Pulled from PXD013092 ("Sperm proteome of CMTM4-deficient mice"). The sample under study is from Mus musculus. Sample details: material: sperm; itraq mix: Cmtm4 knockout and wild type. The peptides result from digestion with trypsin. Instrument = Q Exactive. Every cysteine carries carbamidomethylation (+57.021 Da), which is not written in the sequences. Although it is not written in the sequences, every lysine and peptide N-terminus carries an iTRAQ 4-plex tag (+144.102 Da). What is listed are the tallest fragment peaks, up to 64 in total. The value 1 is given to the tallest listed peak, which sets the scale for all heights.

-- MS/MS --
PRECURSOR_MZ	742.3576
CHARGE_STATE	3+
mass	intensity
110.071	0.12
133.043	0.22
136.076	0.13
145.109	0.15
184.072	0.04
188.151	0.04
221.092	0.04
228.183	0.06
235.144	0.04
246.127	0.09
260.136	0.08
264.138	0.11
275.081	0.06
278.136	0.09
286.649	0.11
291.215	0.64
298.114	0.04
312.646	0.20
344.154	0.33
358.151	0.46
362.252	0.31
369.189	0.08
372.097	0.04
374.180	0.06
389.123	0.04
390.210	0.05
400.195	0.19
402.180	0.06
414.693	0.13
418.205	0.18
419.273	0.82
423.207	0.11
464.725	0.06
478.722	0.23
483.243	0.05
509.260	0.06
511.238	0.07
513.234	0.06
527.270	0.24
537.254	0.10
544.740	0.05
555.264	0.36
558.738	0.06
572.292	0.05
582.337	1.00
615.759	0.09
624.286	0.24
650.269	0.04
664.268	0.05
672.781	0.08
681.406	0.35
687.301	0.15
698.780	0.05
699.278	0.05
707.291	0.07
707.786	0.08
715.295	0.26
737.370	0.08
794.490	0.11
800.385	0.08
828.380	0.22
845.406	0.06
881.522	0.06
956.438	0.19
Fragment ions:
ion	m/z
y1	291.215
y2	362.252
y3	419.273
y4	582.337
y5	681.406
y6	794.490
y7	881.522
b1	260.136
b3	418.205
b4	555.264
b4++	278.136
b5	715.295
b5++	358.151
b6	828.380
b6++	414.693
b7	956.438
b7++	478.722
b8++	558.738
b9++	615.759
b10++	672.781
b3-H2O	400.195
b4-H2O	537.254
b10-NH3++	664.268
b11-H2O++	707.291
b11-NH3++	707.786
a3	390.210
a4	527.270
a5	687.301
a6	800.385
int(YG)	221.092
int(CN)	275.081
int(CNN)	389.123
int(CLQ)	402.180
H immonium	110.071
C(cam) immonium	133.043
Y immonium	136.076
whole tag	145.109
Best candidate: DGTHCLQCNNSLVYGAK
How sure: 0.99
Mods: only the fixed ones
Formula: C87[13C]6H149N27[15N]2O30S2
Error: -4.4 ppm
Cleavages seen: 15 of 16
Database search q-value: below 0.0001
Protein: Zona pellucida-binding protein 1 (Zpbp, Q62522)
Protein positions: 331-347
Neutral mass: 2224.051 Da